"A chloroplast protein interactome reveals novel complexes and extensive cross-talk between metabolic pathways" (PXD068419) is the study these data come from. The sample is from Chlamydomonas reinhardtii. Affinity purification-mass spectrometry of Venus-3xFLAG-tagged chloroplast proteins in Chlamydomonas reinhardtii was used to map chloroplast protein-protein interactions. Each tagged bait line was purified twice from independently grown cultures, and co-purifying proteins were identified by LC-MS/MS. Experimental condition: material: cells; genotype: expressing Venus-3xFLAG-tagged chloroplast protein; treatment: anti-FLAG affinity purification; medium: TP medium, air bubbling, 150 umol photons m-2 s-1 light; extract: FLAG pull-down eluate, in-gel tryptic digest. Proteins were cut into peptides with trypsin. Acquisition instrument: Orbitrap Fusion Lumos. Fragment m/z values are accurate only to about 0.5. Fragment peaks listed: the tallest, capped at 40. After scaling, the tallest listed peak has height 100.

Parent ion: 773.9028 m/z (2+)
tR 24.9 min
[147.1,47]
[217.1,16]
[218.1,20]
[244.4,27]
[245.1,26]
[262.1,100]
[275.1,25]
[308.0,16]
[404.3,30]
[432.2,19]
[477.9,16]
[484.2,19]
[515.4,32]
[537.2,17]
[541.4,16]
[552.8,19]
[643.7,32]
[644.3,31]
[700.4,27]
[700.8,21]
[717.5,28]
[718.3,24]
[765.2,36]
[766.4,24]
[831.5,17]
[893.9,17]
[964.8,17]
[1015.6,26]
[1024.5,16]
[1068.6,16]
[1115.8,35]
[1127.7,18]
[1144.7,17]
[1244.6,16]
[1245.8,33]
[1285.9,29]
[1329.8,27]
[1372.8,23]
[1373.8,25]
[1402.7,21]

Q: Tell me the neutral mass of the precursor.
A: From (m/z − 1.00728) × 2 we get 1545.791 Da.

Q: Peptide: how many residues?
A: Residues: 14.

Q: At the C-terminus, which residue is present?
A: That is lysine (K).

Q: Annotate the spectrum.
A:
y1: 147.1
y2: 218.1
b2-18: 244.4
b2-17: 245.1
b2: 262.1
y3: 275.1
y4: 404.3
b4: 432.2
y5-17: 515.4
y12(2+): 643.7
y13(2+) or b13(2+): 700.8
b6 or y7: 717.5
parent-18(2+): 765.2
b9: 1015.6
y10: 1115.8
y12: 1285.9
b12: 1329.8
a13: 1372.8

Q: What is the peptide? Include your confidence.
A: FNVAERLGQQEGAK
Confidence in the match: firm
Close rivals: none

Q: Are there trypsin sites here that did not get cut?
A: The enzyme failed to cut after R6, giving a count of 1.

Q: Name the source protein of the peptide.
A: Uncharacterized protein (CHLRE_03g167400v5, A0A2K3DWT8), residues 282 to 295.